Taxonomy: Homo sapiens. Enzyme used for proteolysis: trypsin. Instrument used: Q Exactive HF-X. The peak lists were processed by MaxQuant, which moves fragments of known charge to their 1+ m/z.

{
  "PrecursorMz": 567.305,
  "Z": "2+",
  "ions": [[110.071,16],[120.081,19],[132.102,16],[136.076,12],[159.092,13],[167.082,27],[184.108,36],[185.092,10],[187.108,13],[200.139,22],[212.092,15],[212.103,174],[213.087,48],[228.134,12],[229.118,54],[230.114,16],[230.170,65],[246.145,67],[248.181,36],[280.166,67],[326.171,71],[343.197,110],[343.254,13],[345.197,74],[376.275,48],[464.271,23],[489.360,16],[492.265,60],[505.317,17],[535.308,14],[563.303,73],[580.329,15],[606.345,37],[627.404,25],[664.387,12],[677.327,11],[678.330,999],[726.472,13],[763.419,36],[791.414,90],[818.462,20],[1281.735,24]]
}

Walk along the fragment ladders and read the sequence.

The uncharged mass of the precursor at m/z 567.305 (2+) is 1132.595 Da.

y ladder as read from the C-terminus, with water plus a proton (19.018) as the base:
y1 132.102: +113.084 = L/I
y2 246.145: +114.043 = N
y3 343.197: +97.052 = P
Between the last y ion and the whole peptide (MH+): 790.41 = an unread stretch

From the N-terminus, the b series, with one proton (1.007) as its origin:
b1 345.197: +344.190 = D with the terminal +229.16
b2 492.265: +147.068 = F
b3 563.303: +71.038 = A
b4 678.330: +115.027 = D
b5 791.414: +113.084 = L/I
Between the last b ion and the whole peptide (MH+ - H2O): 324.18 = an unread stretch

The peptide comes out as [+229.1629]-DFADIPNL, calculated mass 1132.597 Da. The mass differences alone cannot distinguish L from I.

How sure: confident
Annotated peaks: 120.08 -> imm. F | 132.10 -> y1 | 184.11 -> internal PN-28 | 212.10 -> internal PN | 228.13 -> y2-18 | 229.12 -> y2-17 | 230.17 -> tag ion | 246.15 -> y2 | 326.17 -> y3-17 | 343.20 -> y3 | 345.20 -> b1 | 464.27 -> a2 | 492.27 -> b2 | 535.31 -> a3 | 563.30 -> b3 | 678.33 -> b4 | 763.42 -> a5 | 791.41 -> b5